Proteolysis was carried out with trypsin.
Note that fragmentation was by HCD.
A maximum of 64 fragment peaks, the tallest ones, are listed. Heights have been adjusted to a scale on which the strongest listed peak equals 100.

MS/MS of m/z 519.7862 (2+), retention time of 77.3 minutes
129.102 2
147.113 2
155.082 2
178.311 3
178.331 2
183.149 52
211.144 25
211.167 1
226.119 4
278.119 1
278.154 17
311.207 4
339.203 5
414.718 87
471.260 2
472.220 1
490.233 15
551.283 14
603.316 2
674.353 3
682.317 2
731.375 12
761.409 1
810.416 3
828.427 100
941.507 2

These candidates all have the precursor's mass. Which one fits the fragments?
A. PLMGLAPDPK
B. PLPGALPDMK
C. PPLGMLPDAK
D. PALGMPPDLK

B

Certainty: 0.99
Peak identities: 828.427 -> y8 | 414.718 -> y8^2 | 183.149 -> a2 | 211.144 -> b2 | 278.154 -> y2 | 490.233 -> y4 | 551.283 -> PGALPD internal | 731.375 -> y7 | 339.203 -> LPGA internal | 226.119 -> PGA internal | 810.416 -> y8-18 | 674.353 -> y6 | 147.113 -> y1 | 471.260 -> y9^2 | 129.102 -> y1-18 | 941.507 -> y9 | 603.316 -> y5 | 155.082 -> PG internal | 472.220 -> y4-18